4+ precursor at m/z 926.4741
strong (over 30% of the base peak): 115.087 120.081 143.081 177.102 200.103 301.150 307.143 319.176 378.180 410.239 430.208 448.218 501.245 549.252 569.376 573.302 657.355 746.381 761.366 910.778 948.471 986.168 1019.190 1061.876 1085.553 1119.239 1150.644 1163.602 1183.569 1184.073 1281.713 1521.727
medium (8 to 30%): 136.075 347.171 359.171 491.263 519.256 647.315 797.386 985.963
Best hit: AAGFTAQVIILNHPGQISAGYAPVLDC[Carbamidomethyl]HTAHIAC[Carbamidomethyl]K via the M+1 peak, 90%
Bonds covered: 16 of 34 | Protein's organism: Homo sapiens | Observed mass: 3701.867 Da (M+1 peak)
Peaks accounted for: a2 = 115.087 | imm(F) = 120.081 | imm(Y) = 136.075 | b2 = 143.081 | b3 = 200.103 | internal TAQ = 301.150 | y2 = 307.143 | a4 = 319.176 | b4 = 347.171 | y3 = 378.180 | b5-H2O = 430.208 | b5 = 448.218 | y4 = 491.263 | b6-H2O = 501.245 | b6 = 519.256 | y9++ = 549.252 | b7 = 647.315 | b8 = 746.381 | y13++ = 761.366 | y25+++ = 910.778 | y26+++ = 948.471 | y18++ = 985.963 | y27+++ = 986.168 | y28+++ = 1019.190 | y29+++ = 1061.876 | y30+++ = 1085.553 | y31+++ = 1119.239 | y22++ = 1183.569 | y22++ 13C = 1184.073 | y13 = 1521.727

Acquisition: Sample: Homo sapiens. The method of fragmentation was HCD.